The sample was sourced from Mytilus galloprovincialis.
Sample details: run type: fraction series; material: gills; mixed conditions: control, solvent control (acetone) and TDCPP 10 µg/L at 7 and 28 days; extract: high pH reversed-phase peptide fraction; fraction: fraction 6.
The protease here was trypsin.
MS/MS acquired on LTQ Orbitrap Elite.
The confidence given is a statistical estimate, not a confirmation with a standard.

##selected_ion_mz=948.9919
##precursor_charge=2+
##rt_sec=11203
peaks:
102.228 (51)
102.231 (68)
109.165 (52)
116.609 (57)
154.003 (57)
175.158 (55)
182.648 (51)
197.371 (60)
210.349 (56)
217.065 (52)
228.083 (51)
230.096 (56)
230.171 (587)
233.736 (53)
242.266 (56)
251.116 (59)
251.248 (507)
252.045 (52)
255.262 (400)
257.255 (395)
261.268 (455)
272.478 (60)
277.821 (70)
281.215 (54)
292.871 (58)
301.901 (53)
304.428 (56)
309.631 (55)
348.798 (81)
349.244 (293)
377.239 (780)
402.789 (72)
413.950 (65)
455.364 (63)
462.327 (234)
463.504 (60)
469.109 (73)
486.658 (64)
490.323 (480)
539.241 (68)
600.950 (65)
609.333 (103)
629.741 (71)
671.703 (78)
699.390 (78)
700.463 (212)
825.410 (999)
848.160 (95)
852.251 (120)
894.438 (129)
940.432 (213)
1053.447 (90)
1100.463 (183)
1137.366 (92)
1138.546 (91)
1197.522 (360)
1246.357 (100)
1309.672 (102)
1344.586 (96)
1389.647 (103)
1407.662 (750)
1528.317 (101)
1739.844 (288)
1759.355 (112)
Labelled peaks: 609.333 y5, 825.410 y7 +SE, 940.432 y8 +N(+0.98), 1100.463 y9 +C(+57.02), 1197.522 y10 +P, 1407.662 y12 +PL, 377.239 b1 +(+229.16)-F, 490.323 b2 +I, 700.463 b4 +PL, 1389.647 y12-H2O, 349.244 a1, 462.327 a2, 230.171 whole tag
Top hit: (+229.16)-FIPLPC(+57.02)N(+0.98)SETVFSR - 99%
Theoretical neutral mass: 1895.9654 Da | Explained intensity: 50% | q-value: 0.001 | Residues the ladder does not order: P3-L4, S8-E9, T10-R14